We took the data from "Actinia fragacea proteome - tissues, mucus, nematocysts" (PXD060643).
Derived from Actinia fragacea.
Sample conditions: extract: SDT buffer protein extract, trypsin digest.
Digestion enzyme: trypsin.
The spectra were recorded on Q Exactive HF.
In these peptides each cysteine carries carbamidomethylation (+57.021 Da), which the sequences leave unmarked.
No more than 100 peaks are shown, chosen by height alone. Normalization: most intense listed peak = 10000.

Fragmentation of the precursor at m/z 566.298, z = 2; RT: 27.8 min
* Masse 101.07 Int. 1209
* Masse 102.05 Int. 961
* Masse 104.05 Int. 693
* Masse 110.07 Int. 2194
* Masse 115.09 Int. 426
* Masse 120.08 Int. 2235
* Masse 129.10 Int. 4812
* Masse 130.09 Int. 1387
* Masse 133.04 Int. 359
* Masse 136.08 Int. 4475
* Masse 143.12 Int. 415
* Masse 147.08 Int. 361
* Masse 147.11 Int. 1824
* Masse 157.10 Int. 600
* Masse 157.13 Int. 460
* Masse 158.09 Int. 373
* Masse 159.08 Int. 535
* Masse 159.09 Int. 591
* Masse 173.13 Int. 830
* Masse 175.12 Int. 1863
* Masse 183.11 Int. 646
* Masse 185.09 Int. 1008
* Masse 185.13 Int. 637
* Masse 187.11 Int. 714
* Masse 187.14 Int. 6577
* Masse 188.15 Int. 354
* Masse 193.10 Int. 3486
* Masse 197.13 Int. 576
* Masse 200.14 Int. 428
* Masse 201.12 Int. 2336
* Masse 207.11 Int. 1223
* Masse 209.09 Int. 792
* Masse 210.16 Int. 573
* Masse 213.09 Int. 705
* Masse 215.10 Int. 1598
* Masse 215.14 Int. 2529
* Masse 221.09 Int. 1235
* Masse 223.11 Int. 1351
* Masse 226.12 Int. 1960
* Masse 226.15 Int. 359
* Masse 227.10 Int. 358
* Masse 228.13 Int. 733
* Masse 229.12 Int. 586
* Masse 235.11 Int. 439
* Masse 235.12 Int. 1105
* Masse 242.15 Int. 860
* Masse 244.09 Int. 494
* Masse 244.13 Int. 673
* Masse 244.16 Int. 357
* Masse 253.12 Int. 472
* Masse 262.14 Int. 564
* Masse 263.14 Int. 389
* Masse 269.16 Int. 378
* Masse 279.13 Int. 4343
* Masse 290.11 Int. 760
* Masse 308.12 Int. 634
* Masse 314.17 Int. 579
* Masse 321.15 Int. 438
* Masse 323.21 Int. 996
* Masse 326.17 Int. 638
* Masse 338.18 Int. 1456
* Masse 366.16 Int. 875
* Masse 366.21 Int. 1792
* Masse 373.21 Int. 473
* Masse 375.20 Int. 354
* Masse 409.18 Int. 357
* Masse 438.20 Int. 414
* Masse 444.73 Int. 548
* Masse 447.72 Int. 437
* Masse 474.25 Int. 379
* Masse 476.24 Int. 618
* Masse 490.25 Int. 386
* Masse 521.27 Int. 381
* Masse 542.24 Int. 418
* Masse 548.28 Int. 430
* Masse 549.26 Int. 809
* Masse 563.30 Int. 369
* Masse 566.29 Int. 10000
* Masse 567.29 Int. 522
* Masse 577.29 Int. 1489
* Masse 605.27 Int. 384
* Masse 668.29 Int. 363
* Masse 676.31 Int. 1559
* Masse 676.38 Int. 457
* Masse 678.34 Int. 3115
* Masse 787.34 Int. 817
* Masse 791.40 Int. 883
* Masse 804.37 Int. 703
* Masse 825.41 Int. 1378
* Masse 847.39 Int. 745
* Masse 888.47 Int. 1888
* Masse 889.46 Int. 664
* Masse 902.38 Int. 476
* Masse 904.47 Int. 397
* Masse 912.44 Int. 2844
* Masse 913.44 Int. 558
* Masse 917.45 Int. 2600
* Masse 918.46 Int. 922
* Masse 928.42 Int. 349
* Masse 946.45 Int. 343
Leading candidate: TILQADEVDK - secure
PTMs: none; Calculated mass: 1130.5819 Da; Cleavages seen: 7 of 9; Source protein: Proteasome subunit alpha type (LOC116288513, A0A6P8HEY4); Neutral mass: 1130.581 Da
Fragment ions: immonium Q 101.07; immonium E 102.05; y1-H2O 129.10; y1-NH3 130.09; y1 147.11; a2 187.14; a2 M+1 188.15; b2-H2O 197.13; b2 215.14; y2-H2O 244.13; y2 262.14; y4 490.25; y5 605.27; y6 676.31; y7-NH3 787.34; y7 804.37; y8 917.45; y8 M+1 918.46